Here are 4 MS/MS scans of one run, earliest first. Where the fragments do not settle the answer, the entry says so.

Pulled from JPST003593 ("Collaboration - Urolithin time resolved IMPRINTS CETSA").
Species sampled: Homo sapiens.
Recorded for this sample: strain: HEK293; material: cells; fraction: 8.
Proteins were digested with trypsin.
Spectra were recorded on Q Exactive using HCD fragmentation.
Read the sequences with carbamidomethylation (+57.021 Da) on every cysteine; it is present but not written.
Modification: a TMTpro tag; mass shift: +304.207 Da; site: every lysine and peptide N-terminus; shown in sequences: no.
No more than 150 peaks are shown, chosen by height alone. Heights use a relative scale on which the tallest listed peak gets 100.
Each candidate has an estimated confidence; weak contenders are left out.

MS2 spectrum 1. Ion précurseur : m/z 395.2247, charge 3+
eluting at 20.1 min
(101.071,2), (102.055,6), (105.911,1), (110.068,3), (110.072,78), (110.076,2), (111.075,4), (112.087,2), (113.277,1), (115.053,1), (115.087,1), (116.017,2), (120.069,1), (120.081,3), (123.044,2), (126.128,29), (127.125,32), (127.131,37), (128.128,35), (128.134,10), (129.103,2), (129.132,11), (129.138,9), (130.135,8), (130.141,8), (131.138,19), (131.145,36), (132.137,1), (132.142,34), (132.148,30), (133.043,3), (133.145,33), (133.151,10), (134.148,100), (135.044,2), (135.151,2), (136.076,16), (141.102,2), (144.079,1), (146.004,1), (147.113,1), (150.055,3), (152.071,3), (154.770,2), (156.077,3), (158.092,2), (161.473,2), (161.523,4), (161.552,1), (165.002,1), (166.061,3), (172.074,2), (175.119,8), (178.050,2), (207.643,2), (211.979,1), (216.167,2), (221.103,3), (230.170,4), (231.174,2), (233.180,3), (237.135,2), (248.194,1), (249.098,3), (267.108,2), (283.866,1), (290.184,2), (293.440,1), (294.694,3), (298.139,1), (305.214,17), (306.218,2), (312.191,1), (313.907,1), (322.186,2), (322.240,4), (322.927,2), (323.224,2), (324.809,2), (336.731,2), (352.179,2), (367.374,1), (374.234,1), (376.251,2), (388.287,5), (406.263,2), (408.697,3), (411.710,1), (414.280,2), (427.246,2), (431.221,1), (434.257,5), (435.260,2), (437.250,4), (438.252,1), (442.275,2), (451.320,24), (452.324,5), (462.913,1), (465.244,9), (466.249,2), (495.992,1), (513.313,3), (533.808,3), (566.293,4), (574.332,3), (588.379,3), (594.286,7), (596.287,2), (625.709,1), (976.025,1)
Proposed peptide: no reliable match

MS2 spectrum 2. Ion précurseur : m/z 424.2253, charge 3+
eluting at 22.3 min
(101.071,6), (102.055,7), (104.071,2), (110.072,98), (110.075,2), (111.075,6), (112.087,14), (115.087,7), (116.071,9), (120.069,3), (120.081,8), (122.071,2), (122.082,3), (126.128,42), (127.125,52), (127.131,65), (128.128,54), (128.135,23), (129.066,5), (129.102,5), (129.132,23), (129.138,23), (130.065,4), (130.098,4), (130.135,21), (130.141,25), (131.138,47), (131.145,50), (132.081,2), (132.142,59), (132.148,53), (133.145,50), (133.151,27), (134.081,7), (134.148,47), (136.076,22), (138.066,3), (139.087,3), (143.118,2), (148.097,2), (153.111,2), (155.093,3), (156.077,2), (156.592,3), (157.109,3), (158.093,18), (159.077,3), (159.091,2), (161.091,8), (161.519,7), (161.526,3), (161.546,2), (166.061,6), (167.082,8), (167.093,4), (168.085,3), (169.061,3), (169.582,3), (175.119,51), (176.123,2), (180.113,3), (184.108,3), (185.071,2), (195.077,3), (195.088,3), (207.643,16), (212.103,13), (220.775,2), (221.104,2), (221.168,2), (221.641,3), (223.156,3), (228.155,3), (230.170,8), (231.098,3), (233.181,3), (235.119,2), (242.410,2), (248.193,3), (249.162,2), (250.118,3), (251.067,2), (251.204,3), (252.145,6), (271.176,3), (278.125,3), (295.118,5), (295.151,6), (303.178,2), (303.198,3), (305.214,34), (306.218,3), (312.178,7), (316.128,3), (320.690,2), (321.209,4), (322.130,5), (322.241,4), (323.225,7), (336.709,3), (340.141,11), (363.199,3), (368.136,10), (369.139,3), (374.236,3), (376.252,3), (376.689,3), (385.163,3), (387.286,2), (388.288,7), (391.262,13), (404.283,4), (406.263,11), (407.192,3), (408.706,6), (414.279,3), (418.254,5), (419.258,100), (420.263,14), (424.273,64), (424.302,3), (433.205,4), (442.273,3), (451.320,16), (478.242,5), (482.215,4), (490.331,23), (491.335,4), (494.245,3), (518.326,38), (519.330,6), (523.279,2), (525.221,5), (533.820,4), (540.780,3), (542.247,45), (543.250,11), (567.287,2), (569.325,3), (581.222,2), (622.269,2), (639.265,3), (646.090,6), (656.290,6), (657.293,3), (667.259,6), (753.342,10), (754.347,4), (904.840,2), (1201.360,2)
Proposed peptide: not identified

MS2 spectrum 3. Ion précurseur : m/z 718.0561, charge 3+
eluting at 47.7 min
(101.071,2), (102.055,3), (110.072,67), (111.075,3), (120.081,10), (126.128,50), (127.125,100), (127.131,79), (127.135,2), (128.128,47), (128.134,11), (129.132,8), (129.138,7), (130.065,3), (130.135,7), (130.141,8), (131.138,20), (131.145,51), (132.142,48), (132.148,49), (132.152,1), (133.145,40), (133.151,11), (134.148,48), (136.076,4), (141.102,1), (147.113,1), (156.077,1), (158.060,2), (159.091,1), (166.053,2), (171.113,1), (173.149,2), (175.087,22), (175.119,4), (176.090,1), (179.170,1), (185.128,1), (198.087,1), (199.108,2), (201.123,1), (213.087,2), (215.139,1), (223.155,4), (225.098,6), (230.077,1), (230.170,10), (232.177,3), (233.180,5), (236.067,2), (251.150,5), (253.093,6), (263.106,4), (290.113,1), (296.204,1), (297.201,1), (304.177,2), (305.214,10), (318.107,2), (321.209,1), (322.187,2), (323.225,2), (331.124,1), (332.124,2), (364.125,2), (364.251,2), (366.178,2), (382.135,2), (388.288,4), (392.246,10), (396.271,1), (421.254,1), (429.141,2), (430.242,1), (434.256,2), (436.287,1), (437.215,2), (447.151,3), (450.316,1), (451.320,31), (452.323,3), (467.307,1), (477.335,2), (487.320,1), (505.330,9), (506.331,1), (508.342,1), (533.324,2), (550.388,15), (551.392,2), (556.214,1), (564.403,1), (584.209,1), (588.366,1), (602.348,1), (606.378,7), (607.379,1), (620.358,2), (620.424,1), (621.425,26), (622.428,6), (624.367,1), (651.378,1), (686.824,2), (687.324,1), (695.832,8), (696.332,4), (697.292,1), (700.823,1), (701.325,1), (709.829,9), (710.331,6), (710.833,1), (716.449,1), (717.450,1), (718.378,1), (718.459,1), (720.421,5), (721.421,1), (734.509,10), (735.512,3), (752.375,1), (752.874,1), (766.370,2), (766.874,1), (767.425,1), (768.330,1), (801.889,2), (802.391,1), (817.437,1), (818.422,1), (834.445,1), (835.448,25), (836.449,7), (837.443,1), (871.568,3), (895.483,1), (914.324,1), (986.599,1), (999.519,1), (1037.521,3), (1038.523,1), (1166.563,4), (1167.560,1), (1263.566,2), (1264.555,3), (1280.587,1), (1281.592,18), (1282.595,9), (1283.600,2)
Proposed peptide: unassigned

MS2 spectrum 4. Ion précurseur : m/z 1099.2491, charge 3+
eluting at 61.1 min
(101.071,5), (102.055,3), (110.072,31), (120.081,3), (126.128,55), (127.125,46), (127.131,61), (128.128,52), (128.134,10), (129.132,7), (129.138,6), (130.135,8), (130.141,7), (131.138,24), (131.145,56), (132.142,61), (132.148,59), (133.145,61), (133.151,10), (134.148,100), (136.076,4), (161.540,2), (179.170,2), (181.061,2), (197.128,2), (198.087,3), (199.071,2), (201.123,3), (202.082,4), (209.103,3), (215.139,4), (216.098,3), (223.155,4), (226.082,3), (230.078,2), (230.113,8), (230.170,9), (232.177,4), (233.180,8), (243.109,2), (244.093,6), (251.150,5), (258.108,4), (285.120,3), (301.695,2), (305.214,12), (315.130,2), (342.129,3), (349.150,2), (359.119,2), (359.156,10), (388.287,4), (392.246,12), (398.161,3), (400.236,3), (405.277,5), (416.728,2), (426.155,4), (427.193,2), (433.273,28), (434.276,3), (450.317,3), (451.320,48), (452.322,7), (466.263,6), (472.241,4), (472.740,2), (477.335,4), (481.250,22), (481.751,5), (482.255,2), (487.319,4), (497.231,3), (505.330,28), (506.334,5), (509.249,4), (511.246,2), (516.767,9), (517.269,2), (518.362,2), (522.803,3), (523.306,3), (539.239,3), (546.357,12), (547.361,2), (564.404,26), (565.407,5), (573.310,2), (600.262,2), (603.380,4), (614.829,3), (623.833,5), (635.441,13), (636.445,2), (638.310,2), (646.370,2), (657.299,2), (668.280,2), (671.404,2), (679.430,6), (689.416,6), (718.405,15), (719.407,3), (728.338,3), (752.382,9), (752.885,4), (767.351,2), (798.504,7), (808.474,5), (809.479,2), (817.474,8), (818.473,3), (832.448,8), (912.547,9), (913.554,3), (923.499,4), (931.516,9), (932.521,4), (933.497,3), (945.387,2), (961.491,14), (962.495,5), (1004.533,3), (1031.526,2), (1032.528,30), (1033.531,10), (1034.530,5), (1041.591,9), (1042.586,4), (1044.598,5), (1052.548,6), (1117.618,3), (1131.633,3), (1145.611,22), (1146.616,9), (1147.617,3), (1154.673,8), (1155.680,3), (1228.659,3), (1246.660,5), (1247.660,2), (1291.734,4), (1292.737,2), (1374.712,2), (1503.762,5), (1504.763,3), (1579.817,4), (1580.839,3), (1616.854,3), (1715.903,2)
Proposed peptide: none found